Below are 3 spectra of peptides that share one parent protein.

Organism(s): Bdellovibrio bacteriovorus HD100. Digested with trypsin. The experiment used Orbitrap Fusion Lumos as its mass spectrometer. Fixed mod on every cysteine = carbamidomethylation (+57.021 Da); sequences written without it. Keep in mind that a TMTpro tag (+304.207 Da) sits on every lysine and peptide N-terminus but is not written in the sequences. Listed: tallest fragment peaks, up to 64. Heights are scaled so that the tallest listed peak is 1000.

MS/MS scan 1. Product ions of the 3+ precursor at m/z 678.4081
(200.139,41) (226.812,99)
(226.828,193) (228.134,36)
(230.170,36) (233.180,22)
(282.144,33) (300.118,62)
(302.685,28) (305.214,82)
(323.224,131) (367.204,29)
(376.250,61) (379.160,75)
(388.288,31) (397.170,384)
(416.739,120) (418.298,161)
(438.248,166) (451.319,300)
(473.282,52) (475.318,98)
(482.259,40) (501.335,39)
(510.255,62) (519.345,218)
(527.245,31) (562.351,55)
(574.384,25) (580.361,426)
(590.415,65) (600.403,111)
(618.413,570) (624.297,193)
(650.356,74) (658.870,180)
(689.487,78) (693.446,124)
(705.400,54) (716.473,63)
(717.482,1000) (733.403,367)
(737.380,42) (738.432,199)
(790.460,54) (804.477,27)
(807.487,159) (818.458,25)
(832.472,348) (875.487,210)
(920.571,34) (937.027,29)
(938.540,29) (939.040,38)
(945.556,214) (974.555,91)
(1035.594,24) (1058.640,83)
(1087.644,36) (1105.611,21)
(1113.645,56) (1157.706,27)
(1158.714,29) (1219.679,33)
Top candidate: ITVVPPSDINLEK
ID confidence: confident
Also possible: -
Annotated peaks:
* 200.14 = internal-IN-CO
* 228.13 = internal-IN
* 282.14 = internal-PPS
* 300.12 = internal-PSD
* 305.21 = whole tag
* 397.17 = internal-PPSD
* 418.30 = b_1
* 451.32 = y_1
* 501.34 = b_2-H2O
* 510.26 = internal-PPSDI
* 519.35 = b_2
* 527.25 = internal-PSDIN
* 562.35 = y_2-H2O
* 580.36 = y_2
* 590.42 = a_3
* 600.40 = b_3-H2O
* 618.41 = b_3
* 624.30 = internal-PPSDIN
* 650.36 = y_9-NH3^2
* 658.87 = y_9^2
* 689.49 = a_4
* 693.45 = y_3
* 717.48 = b_4
* 790.46 = y_4-NH3
* 807.49 = y_4
* 920.57 = y_5
* 1035.59 = y_6
* 1105.61 = y_7-NH3
* 1113.65 = b_8
* 1219.68 = y_8

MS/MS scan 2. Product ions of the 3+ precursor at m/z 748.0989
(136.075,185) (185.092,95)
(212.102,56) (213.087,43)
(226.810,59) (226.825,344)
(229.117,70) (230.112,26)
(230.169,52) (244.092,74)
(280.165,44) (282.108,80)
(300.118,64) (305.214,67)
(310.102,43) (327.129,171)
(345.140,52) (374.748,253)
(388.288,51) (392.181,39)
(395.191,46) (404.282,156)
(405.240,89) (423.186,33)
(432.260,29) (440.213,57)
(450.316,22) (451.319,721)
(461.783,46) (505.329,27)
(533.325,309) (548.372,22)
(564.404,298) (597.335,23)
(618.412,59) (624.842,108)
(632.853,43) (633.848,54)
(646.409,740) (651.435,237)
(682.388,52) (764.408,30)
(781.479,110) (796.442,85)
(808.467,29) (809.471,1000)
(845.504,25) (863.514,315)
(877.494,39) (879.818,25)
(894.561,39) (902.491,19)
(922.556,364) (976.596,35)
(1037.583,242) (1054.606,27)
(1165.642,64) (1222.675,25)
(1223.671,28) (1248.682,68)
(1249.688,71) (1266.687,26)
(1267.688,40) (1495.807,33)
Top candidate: VELYIDQTIDPSIK
ID confidence: confident
Also possible: -
Annotated peaks:
* 136.08 = imm(Y)
* 185.09 = internal-PS
* 212.10 = internal-QT-H2O
* 213.09 = internal-DP
* 229.12 = internal-ID
* 230.11 = internal-QT
* 244.09 = internal-DQ
* 282.11 = internal-DPS-H2O
* 300.12 = internal-DPS
* 305.21 = whole tag
* 327.13 = internal-DQT-H2O
* 345.14 = internal-DQT
* 374.75 = y_4^2
* 392.18 = internal-YID
* 404.28 = b_1
* 432.26 = y_5^2
* 451.32 = y_1
* 505.33 = a_2
* 533.33 = b_2
* 564.40 = y_2
* 618.41 = a_3
* 646.41 = b_3
* 651.44 = y_3
* 781.48 = a_4
* 809.47 = b_4
* 845.50 = y_5-H2O
* 863.51 = y_5
* 894.56 = a_5
* 922.56 = b_5
* 976.60 = y_6
* 1037.58 = b_6
* 1165.64 = b_7
* 1248.68 = b_8-H2O
* 1249.69 = b_8-H2O M+1
* 1266.69 = b_8
* 1267.69 = b_8 M+1

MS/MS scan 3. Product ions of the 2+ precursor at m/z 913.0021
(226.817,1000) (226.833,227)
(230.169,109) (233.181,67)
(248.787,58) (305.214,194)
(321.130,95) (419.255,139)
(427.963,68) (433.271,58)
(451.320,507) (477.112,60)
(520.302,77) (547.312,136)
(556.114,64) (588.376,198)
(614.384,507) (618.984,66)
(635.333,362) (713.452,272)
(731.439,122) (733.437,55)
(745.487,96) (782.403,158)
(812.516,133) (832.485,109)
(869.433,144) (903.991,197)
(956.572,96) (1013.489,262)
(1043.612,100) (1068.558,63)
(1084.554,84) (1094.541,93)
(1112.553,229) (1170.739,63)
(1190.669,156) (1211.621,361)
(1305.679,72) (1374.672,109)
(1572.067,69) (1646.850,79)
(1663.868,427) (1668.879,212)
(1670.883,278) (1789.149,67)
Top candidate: NTDFSGSVVYK
ID confidence: confident
Also possible: -
Annotated peaks:
* 305.21 = whole tag
* 419.26 = b_1
* 451.32 = y_1
* 520.30 = b_2
* 614.38 = y_2
* 635.33 = b_3
* 713.45 = y_3
* 782.40 = b_4
* 812.52 = y_4
* 869.43 = b_5
* 903.99 = precursor-H2O^2
* 956.57 = y_6
* 1013.49 = b_7
* 1043.61 = y_7
* 1084.55 = a_8
* 1094.54 = b_8-H2O
* 1112.55 = b_8
* 1190.67 = y_8
* 1211.62 = b_9
* 1305.68 = y_9
* 1374.67 = b_10

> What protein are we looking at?
FecR protein domain-containing protein (Bd3031, Q6MIW4).

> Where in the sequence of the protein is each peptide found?
VELYIDQTIDPSIK (212-225), ITVVPPSDINLEK (616-628), NTDFSGSVVYK (949-959).

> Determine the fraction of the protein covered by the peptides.
Together they cover 38 out of 1000 residues (4%).